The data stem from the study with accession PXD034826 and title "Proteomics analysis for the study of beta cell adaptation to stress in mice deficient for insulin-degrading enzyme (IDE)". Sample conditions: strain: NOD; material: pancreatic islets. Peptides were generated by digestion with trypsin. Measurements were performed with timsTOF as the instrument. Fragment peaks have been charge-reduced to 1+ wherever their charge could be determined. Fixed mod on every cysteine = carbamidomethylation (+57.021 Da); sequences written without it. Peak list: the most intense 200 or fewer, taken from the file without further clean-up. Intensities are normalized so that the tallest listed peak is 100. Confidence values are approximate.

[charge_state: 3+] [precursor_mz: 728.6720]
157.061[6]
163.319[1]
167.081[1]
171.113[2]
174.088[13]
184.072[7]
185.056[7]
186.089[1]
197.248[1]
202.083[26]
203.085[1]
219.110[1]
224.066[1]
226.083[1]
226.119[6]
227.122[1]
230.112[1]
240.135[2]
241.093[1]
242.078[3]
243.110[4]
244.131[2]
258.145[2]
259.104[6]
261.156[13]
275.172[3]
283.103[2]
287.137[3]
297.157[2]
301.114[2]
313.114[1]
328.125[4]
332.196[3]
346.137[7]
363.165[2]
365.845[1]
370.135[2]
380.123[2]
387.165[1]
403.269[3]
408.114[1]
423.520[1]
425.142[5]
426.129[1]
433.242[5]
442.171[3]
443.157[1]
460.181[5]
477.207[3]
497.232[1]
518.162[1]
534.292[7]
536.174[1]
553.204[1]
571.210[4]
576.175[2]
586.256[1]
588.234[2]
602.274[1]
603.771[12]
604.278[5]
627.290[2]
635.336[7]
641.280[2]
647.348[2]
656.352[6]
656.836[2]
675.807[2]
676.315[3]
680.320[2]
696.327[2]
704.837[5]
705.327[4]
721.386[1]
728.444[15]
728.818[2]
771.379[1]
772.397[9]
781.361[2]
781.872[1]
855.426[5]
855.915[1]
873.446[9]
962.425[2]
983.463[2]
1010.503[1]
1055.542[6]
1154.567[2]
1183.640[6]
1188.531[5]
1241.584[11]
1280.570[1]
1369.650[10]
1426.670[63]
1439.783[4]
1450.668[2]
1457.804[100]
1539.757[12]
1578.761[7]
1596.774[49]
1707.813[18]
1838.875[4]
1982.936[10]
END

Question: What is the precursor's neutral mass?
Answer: 2182.994 Da, i.e. (m/z − 1.00728) × 3.

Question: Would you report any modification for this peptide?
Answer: No, nothing to report.

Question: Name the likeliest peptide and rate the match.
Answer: {"NSGSNQGLGGASGSHTHTTTANK": "high"}

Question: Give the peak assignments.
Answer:
- 171.113: internal GL
- 174.088: a2
- 184.072: b2-H2O
- 185.056: b2-NH3
- 186.089: internal QG
- 202.083: b2
- 203.085: b2 13C
- 241.093: b3-H2O
- 242.078: b3-NH3
- 243.110: internal NQ
- 244.131: y2-NH3
- 259.104: b3
- 261.156: y2
- 287.137: internal TAN
- 328.125: b4-H2O
- 332.196: y3
- 346.137: b4
- 387.165: internal GSNQ
- 433.242: y4
- 442.171: b5-H2O
- 443.157: b5-NH3
- 460.181: b5
- 534.292: y5
- 571.210: b6-NH3
- 588.234: b6
- 635.336: y6
- 676.315: y14-H2O 2+
- 704.837: y15-H2O 2+
- 705.327: y15-NH3 2+
- 772.397: y7
- 855.426: y8-H2O
- 873.446: y8
- 962.425: b21 2+
- 983.463: y21-NH3 2+
- 1010.503: y9
- 1154.567: y11
- 1241.584: y12
- 1369.650: y14
- 1426.670: y15
- 1539.757: y16
- 1578.761: y17-H2O
- 1596.774: y17
- 1707.813: y18-NH3
- 1838.875: y19
- 1982.936: y21

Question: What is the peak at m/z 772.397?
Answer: At m/z 772.397: y7, corresponding to the last 7 residues (HTTTANK), charge 1+.

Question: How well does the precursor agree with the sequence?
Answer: Taking 728.6723 as the calculated m/z, the error equals -0.4 ppm.

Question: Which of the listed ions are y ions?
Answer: y2, y3, y4, y5, y6, y7, y8, y9, y11, y12, y14, y15, y16, y17, y19 and y21.

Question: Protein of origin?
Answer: SH3 domain-binding protein 1 (Sh3bp1, P55194), residues 165 to 187 (other genes whose proteins hold it: 1).